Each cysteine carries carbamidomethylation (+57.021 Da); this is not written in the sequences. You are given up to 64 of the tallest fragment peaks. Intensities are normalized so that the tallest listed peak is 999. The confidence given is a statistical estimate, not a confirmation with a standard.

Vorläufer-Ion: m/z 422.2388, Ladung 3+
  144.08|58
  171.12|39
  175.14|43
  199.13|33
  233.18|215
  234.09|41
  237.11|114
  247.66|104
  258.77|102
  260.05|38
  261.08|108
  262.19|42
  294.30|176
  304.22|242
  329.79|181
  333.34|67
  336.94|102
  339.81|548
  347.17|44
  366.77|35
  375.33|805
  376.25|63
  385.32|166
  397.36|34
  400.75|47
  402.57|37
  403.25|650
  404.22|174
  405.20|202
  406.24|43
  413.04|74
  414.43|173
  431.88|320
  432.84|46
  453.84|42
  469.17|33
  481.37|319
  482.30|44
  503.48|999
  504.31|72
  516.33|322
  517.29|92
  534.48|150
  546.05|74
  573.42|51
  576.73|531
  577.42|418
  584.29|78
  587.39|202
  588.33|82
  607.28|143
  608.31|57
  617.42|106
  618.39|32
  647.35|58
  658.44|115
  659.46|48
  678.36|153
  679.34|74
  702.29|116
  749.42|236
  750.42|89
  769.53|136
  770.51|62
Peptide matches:
#1 HTGTPLAALVER [almost certain, 99%]
Modified residues: none
Theoretical neutral mass: 1263.6935 Da
Mass error: +0.8 ppm
Matched intensity: 55%
Cleavages seen: 8 of 11
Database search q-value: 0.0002
Observed mass: 1263.695 Da
Residues whose order the peaks leave open: H1-T4
Ions assigned: 175.14 y1, 199.13 b4^2, 247.66 b5^2, 258.77 y4^2, 294.30 y5^2, 304.22 y2, 329.79 y6^2, 339.81 b7^2, 375.33 b8^2, 385.32 y3-18, 403.25 y3, 404.22 y3+i, 431.88 b9^2, 481.37 b10^2, 516.33 y4, 517.29 y4+i, 546.05 b11^2, 587.39 y5, 588.33 y5+i, 607.28 b6, 608.31 b6+i, 658.44 y6, 659.46 y6+i, 678.36 b7, 679.34 b7+i, 749.42 b8, 750.42 b8+i

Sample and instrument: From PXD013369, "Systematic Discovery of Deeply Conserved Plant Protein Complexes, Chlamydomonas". The sample under study is from Chlamydomonas reinhardtii. The sample: run type: fraction series; strain: UTEX 2337 (cell wall-less); material: whole cells; extract: nuclear extract (CelLytic PN kit); method: size exclusion fractionation (BioSep-SEC-s4000), Orbitrap Fusion; fraction: 27. Digestion: trypsin. Fragments were measured at unit resolution, so match them within 0.5 m/z.